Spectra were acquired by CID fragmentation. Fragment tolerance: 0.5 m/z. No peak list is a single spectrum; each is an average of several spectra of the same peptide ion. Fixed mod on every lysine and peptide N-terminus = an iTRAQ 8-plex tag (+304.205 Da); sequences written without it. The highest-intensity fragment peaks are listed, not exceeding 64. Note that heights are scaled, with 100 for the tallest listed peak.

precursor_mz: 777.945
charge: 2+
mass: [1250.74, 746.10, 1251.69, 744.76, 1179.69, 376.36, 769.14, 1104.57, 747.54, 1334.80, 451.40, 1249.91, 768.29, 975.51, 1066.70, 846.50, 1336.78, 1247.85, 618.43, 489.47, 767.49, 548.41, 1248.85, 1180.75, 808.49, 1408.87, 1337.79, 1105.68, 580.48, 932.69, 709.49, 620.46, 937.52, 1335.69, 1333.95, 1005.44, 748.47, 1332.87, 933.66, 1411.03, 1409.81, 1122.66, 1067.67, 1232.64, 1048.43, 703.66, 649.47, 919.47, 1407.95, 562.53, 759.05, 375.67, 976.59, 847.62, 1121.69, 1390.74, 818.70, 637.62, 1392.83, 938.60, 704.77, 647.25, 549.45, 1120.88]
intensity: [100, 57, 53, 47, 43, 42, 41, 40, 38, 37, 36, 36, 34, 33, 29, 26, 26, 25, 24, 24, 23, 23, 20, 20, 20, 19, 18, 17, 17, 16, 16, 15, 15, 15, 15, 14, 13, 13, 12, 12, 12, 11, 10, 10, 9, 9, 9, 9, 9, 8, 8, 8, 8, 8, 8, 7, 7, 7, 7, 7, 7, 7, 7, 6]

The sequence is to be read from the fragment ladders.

The neutral mass of the precursor (m/z 777.945, 2+) is 1553.875 Da.

y ladder from the C-terminus, baseline water + proton = 19.018:
y1 451.40: +432.38 = K(+304.21)
y2 580.48: +129.08 = E
y3 709.49: +129.01 = E
y4 808.49: +99.00 = V
y5 937.52: +129.03 = E
y6 1066.70: +129.18 = E
y7 1179.69: +112.99 = L/I
Difference between MH+ and the last y ion: 375.19 = A with the terminal +304.21

From a start of one proton (1.007), the b ions read from the N-terminal end:
b1 376.36: +375.35 = A with the terminal +304.21
b2 489.47: +113.11 = L/I
b3 618.43: +128.96 = E
b4 747.54: +129.11 = E
b5 846.50: +98.96 = V
b6 975.51: +129.01 = E
b7 1104.57: +129.06 = E
From: last b ion; to: whole peptide (MH+ - H2O); difference: 432.30 = K(+304.21)

The spectrum matches AIEEVEEK, whose calculated mass is 1553.876 Da. Caveat: nothing in these steps tells L from I.

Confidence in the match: 99%
Fragment matches: 376.36 is b1, 451.40 is y1, 489.47 is b2, 580.48 is y2, 618.43 is b3, 709.49 is y3, 747.54 is b4, 748.47 is b4 M+1, 769.14 is prec-H2O++, 808.49 is y4, 818.70 is a5, 846.50 is b5, 847.62 is b5 M+1, 919.47 is y5-H2O, 937.52 is y5, 938.60 is y5 M+1, 975.51 is b6, 976.59 is b6 M+1, 1066.70 is y6, 1067.67 is y6 M+1, 1104.57 is b7, 1105.68 is b7 M+1, 1179.69 is y7, 1180.75 is y7 M+1